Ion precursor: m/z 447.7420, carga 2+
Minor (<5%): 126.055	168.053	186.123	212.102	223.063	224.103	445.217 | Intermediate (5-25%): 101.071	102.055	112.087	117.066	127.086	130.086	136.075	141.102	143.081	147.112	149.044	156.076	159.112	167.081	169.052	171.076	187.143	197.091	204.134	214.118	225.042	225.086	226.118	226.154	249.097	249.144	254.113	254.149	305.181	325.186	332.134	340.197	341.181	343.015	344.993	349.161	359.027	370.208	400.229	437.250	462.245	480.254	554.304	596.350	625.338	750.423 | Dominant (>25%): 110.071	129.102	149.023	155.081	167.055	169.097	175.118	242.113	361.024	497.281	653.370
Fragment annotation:
175.118 → y1
400.229 → y3
497.281 → y4
249.144 → y4++
596.350 → y5
653.370 → y6
750.423 → y7
242.113 → b2
480.254 → y4-NH3
224.103 → b2-H2O
117.066 → a1
214.118 → a2
254.149 → int PGV
101.071 → immonium Q
112.087 → immonium R-NH3
Hits:
#1 (+57.02)-SPGVPPQR, probability 85%
Calculated monoisotopic mass: 893.4719 Da; Precursor mass error: -2.8 ppm; Cleavages seen: 6 of 7; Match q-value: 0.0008; From protein: Fetuin-B (Fetub, Q9QX79); Location: 244-251; Taxon: Rattus norvegicus

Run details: Organism(s): Rattus norvegicus. The study defines the protein composition of scent marks deposited by female rats and compares it with voided urine and clitoral gland extracts to identify the tissue origin of scent proteins. Samples come from Brown Norway and Wistar Han laboratory females and from wild-caught females, and were analysed by label-free quantitative proteomics. The proteins were cleaved with trypsin.